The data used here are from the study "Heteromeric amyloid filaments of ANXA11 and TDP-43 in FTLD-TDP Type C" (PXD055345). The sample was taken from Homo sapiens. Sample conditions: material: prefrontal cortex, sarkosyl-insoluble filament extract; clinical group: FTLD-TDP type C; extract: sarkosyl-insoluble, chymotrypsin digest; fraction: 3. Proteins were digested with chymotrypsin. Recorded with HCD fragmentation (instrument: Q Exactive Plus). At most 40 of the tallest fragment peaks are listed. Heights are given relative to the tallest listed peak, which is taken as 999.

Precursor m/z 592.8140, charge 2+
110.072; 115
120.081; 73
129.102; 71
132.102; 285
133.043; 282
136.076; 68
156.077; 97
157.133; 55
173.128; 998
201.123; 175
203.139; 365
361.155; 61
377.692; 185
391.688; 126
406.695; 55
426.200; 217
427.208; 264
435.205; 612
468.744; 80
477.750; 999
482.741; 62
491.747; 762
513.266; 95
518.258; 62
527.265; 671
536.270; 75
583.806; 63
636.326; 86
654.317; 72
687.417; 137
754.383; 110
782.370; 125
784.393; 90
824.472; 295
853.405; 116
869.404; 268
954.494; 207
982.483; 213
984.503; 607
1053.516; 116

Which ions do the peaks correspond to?
imm. H at 110.072, y1 at 132.102, imm. C(cam) at 133.043, a2 at 173.128, b2 at 201.123, y2 at 203.139, b3 at 361.155, b7^2 at 406.695, b8-18^2 at 426.200, b8^2 at 435.205, b9-18^2 at 482.741, b9^2 at 491.747, b10-18^2 at 518.258, b10^2 at 527.265, parent-18^2 at 583.806, b5 at 654.317, y7 at 687.417, y8 at 824.472, b8 at 869.404, a9 at 954.494, b9 at 982.483, y9 at 984.503, b10 at 1053.516

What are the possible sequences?
SIC(cam)HRGTGIAL - near certain